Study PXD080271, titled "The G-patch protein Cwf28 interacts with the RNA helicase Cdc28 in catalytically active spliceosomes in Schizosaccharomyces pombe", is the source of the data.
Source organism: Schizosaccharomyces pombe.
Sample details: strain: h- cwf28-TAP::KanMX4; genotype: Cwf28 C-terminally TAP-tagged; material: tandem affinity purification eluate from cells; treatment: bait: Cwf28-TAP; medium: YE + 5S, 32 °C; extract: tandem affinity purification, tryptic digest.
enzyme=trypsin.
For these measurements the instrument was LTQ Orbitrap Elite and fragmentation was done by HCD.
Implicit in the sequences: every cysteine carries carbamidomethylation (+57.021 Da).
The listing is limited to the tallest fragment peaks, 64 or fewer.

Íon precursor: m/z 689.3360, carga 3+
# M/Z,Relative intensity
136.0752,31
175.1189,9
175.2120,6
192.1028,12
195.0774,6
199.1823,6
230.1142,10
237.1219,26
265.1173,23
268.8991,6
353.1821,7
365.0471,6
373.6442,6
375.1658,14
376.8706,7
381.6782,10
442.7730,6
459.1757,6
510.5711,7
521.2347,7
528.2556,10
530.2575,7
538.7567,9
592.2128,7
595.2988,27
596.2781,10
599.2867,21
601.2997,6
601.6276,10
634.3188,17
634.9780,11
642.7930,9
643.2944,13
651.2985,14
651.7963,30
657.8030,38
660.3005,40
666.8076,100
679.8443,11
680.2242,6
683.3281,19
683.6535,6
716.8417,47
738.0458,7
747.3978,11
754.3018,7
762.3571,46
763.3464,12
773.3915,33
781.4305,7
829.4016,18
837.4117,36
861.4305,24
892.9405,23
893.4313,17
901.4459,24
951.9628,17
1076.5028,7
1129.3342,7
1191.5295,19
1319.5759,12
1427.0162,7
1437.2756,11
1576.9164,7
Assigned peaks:
ion	m/z
y1	175.1189
y4	528.2556
y5	599.2867
y6	762.3571
y6^2+	381.6782
y7	861.4305
y9	1076.5028
y9^2+	538.7567
y10	1191.5295
y10^2+	596.2781
y11	1319.5759
y11^2+	660.3005
y12^2+	716.8417
y13^2+	773.3915
y14^2+	837.4117
y15^2+	901.4459
y15^3+	601.2997
y16^2+	951.9628
y16^3+	634.9780
b2	265.1173
b4	521.2347
b5	634.3188
b6	747.3978
y11-H2O^2+	651.2985
y11-NH3^2+	651.7963
y15-NH3^2+	892.9405
b3-H2O	375.1658
a2	237.1219
precursor-H2O^3+	683.3281
precursor-NH3^3+	683.6535
internal-TQ	230.1142
imm(Y)	136.0752
Proposed peptide: YTQQLIQDSQVYAEHSR
Estimated confidence: 99%
Mods: none | Chemical formula: C89H136N26O31 | Monoisotopic mass: 2064.9865 Da | Explained intensity: 61% | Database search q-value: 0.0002 | Neutral mass: 2064.986 Da